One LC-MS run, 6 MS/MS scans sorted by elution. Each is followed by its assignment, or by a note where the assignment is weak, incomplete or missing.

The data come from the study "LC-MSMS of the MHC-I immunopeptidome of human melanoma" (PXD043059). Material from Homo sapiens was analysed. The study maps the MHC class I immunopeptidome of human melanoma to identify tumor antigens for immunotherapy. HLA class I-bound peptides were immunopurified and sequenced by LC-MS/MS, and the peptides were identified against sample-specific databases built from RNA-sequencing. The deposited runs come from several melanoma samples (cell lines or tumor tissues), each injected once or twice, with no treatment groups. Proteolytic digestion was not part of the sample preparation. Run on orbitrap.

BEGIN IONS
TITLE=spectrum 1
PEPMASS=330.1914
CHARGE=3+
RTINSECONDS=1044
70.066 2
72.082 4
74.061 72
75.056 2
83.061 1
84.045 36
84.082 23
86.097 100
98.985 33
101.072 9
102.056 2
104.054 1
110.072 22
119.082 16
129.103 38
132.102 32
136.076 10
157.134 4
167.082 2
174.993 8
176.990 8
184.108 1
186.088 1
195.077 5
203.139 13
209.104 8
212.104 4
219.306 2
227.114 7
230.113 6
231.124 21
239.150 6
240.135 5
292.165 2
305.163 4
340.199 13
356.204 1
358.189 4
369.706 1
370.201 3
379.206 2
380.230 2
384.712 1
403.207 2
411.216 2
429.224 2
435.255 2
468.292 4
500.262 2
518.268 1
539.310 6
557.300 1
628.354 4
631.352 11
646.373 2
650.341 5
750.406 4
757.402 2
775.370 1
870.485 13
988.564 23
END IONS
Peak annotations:
132.10	y1
203.14	y2
340.20	y3
468.29	y4
631.35	y5
380.23	y6^2
230.11	b2
870.49	y7-NH3
212.10	b2-H2O
384.71	b6-H2O^2
74.06	a1
988.56	precursor
209.10	int. HA
292.17	int. KY
429.22	int. YKH
500.26	int. YKHA
84.05	Q-NH3 immonium
84.08	K-NH3 immonium
86.10	L/I immonium
101.07	Q immonium
110.07	H immonium
136.08	Y immonium
Peptide matches:
- TQKYKHAL | 99%
Molecular formula: C45H73N13O12; Matched intensity: 65%; Residues the ladder does not order: T1-Q2

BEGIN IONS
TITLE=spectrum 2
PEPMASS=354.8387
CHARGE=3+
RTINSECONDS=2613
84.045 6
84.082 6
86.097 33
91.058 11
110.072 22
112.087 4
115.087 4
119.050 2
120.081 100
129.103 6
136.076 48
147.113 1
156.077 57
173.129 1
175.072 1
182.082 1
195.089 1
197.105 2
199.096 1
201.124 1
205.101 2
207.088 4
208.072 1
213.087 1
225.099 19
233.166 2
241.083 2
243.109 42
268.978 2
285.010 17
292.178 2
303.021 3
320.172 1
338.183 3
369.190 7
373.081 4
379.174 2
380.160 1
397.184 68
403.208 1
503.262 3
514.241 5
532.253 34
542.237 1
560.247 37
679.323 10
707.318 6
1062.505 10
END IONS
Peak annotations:
503.26	y4
369.19	y6^2
225.10	b2
397.18	b4
199.10	b4^2
560.25	b5
201.12	y2-H2O
207.09	b2-H2O
379.17	b4-H2O
542.24	b5-H2O
197.11	a2
532.25	a5
1062.51	precursor
86.10	L/I immonium
110.07	H immonium
120.08	F immonium
136.08	Y immonium
Peptide matches:
- HSTAYHFLS | 70%
- HSTAYFHLS | 10%

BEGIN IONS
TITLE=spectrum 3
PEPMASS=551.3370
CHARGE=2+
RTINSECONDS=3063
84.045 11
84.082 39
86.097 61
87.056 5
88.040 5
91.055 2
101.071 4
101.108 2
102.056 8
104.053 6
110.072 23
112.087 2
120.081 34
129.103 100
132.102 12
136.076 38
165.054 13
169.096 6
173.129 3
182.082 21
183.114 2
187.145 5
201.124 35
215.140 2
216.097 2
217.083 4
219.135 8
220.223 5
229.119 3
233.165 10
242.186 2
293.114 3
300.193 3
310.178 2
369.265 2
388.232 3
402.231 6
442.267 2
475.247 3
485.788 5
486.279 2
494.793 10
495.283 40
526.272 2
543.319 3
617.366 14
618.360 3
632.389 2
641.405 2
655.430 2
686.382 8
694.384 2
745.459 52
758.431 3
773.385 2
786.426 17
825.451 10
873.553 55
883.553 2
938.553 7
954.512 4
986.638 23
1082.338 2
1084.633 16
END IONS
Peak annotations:
132.10	y1
219.14	y2
617.37	y5
745.46	y6
873.55	y7
986.64	y8
229.12	b2
641.41	b5
485.79	b8^2
88.04	a1
201.12	a2
84.05	E-H2O immonium
84.08	K-NH3 immonium
86.10	L/I immonium
101.11	K immonium
102.06	E immonium
112.09	R-NH3 immonium
Peptide matches:
- DLKKRIESL | 98%
Molecular formula: C48H88N14O15; Matched intensity: 43%; Residues the ladder does not order: I6-E7

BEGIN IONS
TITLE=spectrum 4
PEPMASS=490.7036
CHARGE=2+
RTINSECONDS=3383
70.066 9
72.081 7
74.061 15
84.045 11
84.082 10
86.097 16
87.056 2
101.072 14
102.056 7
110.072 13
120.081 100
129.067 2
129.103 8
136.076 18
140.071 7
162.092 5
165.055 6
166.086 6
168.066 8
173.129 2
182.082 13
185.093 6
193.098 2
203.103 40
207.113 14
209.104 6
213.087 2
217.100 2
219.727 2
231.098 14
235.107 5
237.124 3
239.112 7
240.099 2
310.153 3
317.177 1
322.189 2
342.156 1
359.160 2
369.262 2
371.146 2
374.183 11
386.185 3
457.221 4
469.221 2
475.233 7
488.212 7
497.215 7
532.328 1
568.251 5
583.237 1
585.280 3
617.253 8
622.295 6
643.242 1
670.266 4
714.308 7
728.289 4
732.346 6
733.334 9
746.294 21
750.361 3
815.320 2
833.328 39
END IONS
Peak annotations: none made
Peptide matches: unknown

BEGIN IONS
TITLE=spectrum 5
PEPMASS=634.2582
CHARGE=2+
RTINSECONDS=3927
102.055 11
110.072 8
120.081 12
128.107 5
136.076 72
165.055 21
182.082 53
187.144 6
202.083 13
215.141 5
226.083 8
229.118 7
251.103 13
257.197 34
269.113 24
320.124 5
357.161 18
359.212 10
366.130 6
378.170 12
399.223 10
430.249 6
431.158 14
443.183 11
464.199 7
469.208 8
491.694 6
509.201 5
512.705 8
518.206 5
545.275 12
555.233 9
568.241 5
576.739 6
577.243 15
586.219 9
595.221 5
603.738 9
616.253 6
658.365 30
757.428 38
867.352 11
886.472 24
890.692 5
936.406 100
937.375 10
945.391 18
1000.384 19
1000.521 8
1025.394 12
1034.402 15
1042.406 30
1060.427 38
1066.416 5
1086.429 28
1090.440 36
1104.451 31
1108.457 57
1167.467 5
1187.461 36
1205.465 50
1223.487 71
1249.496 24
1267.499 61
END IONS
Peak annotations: none made
Peptide matches: unassigned
Seems to contain ions of: KMVADLVENSY, charge 2, m/z 634.81; its peaks: y1 182.08, y2 269.11, b3 359.21, b4 430.25, b5 545.28, b7 757.43, b8 886.47

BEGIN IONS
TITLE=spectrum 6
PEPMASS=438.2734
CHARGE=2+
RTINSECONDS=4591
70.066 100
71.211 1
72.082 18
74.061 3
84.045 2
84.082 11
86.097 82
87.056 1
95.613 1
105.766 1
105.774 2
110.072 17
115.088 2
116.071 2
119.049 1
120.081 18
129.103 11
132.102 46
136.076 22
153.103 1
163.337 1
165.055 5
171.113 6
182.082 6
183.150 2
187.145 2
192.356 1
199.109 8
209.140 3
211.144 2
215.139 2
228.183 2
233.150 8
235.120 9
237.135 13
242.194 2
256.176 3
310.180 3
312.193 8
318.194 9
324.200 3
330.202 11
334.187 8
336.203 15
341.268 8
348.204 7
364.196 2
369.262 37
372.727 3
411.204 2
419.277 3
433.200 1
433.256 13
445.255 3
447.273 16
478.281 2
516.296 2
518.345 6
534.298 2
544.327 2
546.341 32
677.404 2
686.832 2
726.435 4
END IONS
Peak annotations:
132.10	y1
233.15	y2
330.20	y3
211.14	b2
348.20	b3
447.27	b4
546.34	b5
372.73	b7^2
215.14	y2-H2O
312.19	y3-H2O
324.20	y6-H2O^2
726.44	b7-H2O
183.15	a2
419.28	a4
518.35	a5
171.11	int. PT-CO
199.11	int. PT
209.14	int. HV-CO
235.12	int. PH
237.14	int. HV
334.19	int. PHV
336.20	int. HVV
433.26	int. PHVV
70.07	P immonium
72.08	V immonium
74.06	T immonium
86.10	L/I immonium
110.07	H immonium
Peptide matches:
- LPHVVPTL | 55%
- IYRLPTL | 35%